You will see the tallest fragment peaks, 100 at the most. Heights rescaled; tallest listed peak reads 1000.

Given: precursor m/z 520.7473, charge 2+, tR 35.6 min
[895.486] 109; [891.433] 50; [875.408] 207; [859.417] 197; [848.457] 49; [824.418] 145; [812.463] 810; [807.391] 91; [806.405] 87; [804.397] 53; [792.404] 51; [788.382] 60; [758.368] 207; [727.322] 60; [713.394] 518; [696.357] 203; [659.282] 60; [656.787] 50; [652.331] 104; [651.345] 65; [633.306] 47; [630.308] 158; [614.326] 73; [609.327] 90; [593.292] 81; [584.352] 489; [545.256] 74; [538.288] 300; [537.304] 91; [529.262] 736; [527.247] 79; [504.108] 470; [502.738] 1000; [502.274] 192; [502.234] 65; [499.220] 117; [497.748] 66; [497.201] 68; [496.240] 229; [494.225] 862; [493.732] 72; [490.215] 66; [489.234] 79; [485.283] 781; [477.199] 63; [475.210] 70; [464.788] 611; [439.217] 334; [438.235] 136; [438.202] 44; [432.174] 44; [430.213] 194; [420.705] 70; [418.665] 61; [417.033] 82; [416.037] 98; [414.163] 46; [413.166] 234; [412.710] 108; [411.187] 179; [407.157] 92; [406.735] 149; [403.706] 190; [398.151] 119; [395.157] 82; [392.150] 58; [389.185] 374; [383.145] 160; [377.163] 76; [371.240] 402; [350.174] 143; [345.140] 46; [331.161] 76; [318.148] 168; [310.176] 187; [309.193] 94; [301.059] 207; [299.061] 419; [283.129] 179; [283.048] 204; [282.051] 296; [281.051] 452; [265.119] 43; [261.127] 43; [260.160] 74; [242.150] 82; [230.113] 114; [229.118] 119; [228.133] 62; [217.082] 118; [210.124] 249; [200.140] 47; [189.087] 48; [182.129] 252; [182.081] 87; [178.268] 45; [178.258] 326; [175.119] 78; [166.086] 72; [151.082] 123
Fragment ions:
* 166.086 = y1 +F
* 496.240 = y4 +KDS
* 609.327 = y5 +I
* 696.357 = y6 +S
* 824.418 = y7 +Q
* 412.710 = y7++
* 217.082 = b2 +SE
* 345.140 = b3 +Q
* 432.174 = b4 +S
* 545.256 = b5 +I
* 788.382 = b7 +KD
* 875.408 = b8 +S
* 806.405 = y7-H2O
* 807.391 = y7-NH3
* 403.706 = y7-H2O++
* 414.163 = b4-H2O
* 527.247 = b5-H2O
* 189.087 = a2
Suggested sequence: SEQSIKDSF
Confidence: 0.90
Runners-up: none
Mods: none; Intensity explained: 11%; Bond coverage: 6 of 8; Protein match: Zinc finger protein 506 (ZNF506, Q5JVG8); Organism: Homo sapiens; Measured neutral mass: 1039.480 Da
Probable second peptide in the scan: QETAVTQTY, 2+, precursor 520.75. Ions: y1 182.081, y2 283.129, y3 411.187, b5 529.262, b6 630.308, b7 758.368, b8 859.417

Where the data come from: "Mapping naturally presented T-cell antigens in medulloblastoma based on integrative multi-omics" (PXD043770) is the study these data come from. The sample analysed here came from Homo sapiens. The sample: material: brain tumor tissue; clinical group: medulloblastoma; extract: HLA class I immunoprecipitation (W6/32). Prep note: protease digestion skipped. Precursors were fragmented using CID; instrument: Orbitrap Fusion Lumos.